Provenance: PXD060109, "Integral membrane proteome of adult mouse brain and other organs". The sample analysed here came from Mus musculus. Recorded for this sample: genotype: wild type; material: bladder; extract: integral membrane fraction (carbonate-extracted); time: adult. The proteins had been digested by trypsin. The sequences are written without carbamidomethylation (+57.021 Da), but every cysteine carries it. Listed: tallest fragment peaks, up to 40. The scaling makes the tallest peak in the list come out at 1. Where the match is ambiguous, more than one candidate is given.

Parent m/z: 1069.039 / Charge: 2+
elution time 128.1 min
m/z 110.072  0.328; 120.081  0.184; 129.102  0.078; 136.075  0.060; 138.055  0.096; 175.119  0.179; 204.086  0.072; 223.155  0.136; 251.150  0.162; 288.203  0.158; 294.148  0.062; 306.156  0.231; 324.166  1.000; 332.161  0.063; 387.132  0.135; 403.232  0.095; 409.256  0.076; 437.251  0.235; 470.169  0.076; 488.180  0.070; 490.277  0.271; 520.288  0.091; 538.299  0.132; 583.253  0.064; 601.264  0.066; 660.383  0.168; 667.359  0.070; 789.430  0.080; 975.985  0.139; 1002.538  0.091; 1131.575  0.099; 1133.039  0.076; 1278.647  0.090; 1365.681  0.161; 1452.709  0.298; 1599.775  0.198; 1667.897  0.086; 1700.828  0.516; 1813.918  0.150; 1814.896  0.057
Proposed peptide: SVHITFSSFENVEGLPAFR - confident, 99%
Modified residues: none
Formula: C98H145N25O29
Theoretical neutral mass: 2136.0640 Da
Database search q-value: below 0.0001
Source protein: Lysosome membrane protein 2 (Scarb2, O35114)
Location: 276-294
Organism: Mus musculus
Neutral mass: 2136.063 Da
Order not fixed by the main ion series: S1-V2, N11-V12, G14-L15, P16-F18
Explained peaks:
110.072,immonium H
120.081,immonium F
175.119,y1
223.155,int. HI-CO
251.150,int. HI
306.156,b3-H2O
324.166,b3
409.256,a4
437.251,b4
490.277,y4
520.288,b5-H2O
538.299,b5
660.383,y6
667.359,b6-H2O
789.430,y7
975.985,y17²⁺
1002.538,y9
1131.575,y10
1278.647,y11
1365.681,y12
1452.709,y13
1599.775,y14
1700.828,y15
1813.918,y16